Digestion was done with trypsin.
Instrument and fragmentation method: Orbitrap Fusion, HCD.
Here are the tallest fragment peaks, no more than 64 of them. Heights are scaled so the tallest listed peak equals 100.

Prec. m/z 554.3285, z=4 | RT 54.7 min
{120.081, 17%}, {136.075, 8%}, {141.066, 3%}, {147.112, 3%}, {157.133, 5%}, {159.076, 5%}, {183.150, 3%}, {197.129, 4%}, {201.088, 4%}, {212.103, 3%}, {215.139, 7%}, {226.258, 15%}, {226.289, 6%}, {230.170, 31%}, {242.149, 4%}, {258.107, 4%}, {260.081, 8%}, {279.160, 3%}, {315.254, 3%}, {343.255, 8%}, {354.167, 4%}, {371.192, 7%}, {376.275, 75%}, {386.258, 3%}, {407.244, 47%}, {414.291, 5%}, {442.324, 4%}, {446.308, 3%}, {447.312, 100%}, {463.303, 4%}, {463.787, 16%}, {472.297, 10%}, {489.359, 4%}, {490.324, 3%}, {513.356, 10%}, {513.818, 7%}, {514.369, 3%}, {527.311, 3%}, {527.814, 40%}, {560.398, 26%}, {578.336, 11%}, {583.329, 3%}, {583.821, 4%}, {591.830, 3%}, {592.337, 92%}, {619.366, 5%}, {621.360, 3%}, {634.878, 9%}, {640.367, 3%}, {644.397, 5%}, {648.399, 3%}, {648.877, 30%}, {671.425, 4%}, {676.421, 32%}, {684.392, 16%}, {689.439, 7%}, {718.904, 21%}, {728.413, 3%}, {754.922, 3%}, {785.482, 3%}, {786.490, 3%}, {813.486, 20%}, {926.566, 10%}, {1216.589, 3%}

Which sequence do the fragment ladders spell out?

Neutral precursor mass: 2213.285 Da, from m/z 554.3285 at charge 4+.

y series, read from the C-terminus, beginning at water plus a proton (19.018):
y1 376.275: +357.257 = K(+229.16)
y2 447.312: +71.037 = A
y3 560.398: +113.086 = L/I
y4 689.439: +129.041 = E
Whole peptide (MH+) minus the last y ion: 1524.85 = a stretch that the mass alone does not identify

The b series is read from the N-terminus and starts from a proton (1.007):
b1 343.255: +342.248 = L/I with the terminal +229.16
b2 414.291: +71.036 = A
b3 513.356: +99.065 = V
b4 676.421: +163.065 = Y
b5 813.486: +137.065 = H
b6 926.566: +113.080 = L/I

The complement of y 689.439 lies 599.29 from b 926.566: a stretch that the mass alone does not identify

Result: [+229.1629]-LAVYHL[599.29 Da]ELAK[+229.1629], incomplete where a mass is shown. Any L could be I.

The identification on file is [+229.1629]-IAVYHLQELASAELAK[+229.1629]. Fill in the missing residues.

QELASA weighs 599.291, for the gap of 599.29.
Peptide mass: 2213.283 Da (calculated).

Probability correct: 0.99
Interpreted peaks: 376.275 = y1+, 447.312 = y2+, 560.398 = y3+, 689.439 = y4+, 343.255 = b1+, 414.291 = b2+, 513.356 = b3+, 676.421 = b4+, 813.486 = b5+, 407.244 = b5++, 926.566 = b6+, 463.787 = b6++, 527.814 = b7++, 592.337 = b8++, 648.877 = b9++, 684.392 = b10++, 671.425 = y4-H2O+, 583.329 = b8-H2O++, 583.821 = b8-NH3++, 640.367 = b9-NH3++, 718.904 = b11-H2O++, 754.922 = b12-NH3++, 785.482 = a5+, 141.066 = AS-H2O internal, 159.076 = AS internal, 201.088 = AE internal, 242.149 = LQ internal, 258.107 = QE internal, 371.192 = LQE internal, 136.075 = immonium Y, 230.170 = tag ion, 786.490 = a5+ M+1